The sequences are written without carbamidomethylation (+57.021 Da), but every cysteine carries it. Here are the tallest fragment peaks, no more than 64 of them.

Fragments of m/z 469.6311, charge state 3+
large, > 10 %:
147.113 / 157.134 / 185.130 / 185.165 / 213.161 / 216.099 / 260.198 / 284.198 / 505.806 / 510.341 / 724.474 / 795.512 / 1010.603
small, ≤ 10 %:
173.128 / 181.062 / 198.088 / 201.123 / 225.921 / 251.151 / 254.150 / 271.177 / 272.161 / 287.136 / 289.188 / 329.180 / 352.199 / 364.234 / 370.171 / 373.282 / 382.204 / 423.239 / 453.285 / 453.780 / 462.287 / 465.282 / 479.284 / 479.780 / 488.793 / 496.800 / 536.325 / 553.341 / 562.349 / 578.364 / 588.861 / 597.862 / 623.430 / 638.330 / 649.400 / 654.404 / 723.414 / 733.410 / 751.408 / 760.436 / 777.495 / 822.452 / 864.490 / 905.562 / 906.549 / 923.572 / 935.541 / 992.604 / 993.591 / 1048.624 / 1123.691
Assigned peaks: y1 147.113 | internal LA-CO 157.134 | internal LS-CO 173.128 | internal LA 185.130 | a2 185.165 | internal SQ-H2O 198.088 | internal LS 201.123 | b2 213.161 | internal SQ 216.099 | internal IH 251.151 | internal ALS-H2O 254.150 | y2 260.198 | internal ALS 272.161 | b3 284.198 | internal SQA 287.136 | internal LSQ 329.180 | internal TIH 352.199 | internal IHL 364.234 | y3 373.282 | internal ATIH 423.239 | y8-H2O++ 453.285 | y8-NH3++ 453.780 | y8++ 462.287 | internal TIHL 465.282 | y9-H2O++ 496.800 | y9++ 505.806 | y4 510.341 | y10-H2O++ 553.341 | y10++ 562.349 | y11-H2O++ 588.861 | y11++ 597.862 | y5 623.430 | y12++ 654.404 | y6 724.474 | y7-H2O 777.495 | y7 795.512 | y8-H2O 905.562 | y8-NH3 906.549 | y8 923.572 | y9 1010.603 | y10 1123.691
Candidates:
* VLALSQATIHLLK 0.99
Modified residues: none | Chemical formula: C65H115N17O17 | Calculated mass: 1405.8657 Da | Mass error: +4.1 ppm | Share of listed intensity explained: 87% | Precursor neutral mass: 1405.871 Da | Order not fixed by the main ion series: none

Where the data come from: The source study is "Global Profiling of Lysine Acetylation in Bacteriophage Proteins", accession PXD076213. The protein sample was treated with trypsin for digestion. Peptides were fragmented with HCD and the spectra were recorded on Q Exactive HF.